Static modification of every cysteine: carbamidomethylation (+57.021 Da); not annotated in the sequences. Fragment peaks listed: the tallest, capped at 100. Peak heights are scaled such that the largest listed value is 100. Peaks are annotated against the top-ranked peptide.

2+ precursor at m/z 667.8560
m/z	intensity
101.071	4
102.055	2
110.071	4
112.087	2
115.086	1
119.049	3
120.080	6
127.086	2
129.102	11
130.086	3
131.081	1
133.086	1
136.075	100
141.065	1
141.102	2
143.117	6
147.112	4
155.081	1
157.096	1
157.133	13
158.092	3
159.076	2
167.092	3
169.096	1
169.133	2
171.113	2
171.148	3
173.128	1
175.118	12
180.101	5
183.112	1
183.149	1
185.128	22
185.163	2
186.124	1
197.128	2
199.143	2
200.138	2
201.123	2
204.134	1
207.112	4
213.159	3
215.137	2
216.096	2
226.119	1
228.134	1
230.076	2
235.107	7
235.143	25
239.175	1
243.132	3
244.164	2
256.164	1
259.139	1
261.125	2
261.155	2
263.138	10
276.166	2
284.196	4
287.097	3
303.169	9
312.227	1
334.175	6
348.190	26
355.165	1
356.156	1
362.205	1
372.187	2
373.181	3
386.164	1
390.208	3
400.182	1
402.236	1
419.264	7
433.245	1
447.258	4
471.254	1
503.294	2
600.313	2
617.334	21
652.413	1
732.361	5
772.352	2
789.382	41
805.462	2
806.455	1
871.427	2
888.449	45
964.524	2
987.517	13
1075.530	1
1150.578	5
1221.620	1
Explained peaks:
mz,ion
112.09,R-17 immonium
129.10,internal-VG-28
136.08,Y immonium
157.10,internal-VG
157.13,a2
158.09,y1-17
171.15,internal-VV-28
175.12,y1
185.13,b2
199.14,internal-VV
200.14,internal-NI-28
207.11,internal-AY-28
216.10,internal-NT
228.13,internal-NI
230.08,internal-DN
235.11,internal-AY
235.14,internal-YV-28
256.16,internal-VVG
259.14,y2-17
263.14,internal-YV
276.17,y2
287.10,internal-GDN
334.18,internal-AYV
348.19,b3
362.21,internal-YVV
373.18,y3-17
386.16,internal-VGDN
390.21,y3
400.18,internal-GDNI
419.26,a4
433.25,internal-AYVV
447.26,b4
503.29,y4
600.31,y5-17
617.33,y5
732.36,y6
772.35,y7-17
789.38,y7
871.43,y8-17
888.45,y8
987.52,y9
1150.58,y10
1221.62,y11
Peptide call: IAYVVGDNINTR (prob. 50%); else LAYVVGDNINTR (prob. 50%)
Observed mass: 1333.697 Da

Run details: Protease: trypsin. Note that the data were acquired on Q Exactive HF with HCD fragmentation.